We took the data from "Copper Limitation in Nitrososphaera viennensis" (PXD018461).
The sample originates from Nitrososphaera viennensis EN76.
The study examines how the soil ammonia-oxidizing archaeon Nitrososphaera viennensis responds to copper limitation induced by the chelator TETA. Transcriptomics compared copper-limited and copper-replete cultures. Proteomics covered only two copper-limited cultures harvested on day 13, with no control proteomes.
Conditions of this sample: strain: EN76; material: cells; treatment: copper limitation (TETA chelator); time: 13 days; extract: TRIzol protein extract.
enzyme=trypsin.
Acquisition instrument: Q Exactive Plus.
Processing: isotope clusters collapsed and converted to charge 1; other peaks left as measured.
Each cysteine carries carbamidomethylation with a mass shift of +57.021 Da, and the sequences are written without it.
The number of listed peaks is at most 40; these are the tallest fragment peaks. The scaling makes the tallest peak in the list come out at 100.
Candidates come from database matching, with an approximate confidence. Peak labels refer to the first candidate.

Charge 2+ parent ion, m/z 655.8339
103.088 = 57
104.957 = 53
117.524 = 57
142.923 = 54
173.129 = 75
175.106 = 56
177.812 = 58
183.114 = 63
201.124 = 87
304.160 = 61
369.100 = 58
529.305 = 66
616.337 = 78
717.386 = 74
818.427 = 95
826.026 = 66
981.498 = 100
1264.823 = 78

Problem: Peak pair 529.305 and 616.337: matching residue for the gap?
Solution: The residue matching the gap of 87.032 is serine (S), residue mass 87.032.

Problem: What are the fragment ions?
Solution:
- 529.305: y5
- 616.337: y6 +S
- 717.386: y7 +T
- 818.427: y8 +T
- 981.498: y9 +Y
- 201.124: b2 +VT
- 183.114: b2-18
- 173.129: a2

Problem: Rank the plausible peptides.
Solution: VTEYTTSVASPR, 0.99

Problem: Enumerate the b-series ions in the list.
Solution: b2.

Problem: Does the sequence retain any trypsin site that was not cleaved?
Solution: There are none.

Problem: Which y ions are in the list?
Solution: y5, y6, y7, y8 and y9.

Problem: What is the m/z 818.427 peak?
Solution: At m/z 818.427: y8, corresponding to the last 8 residues (TTSVASPR), charge 1+.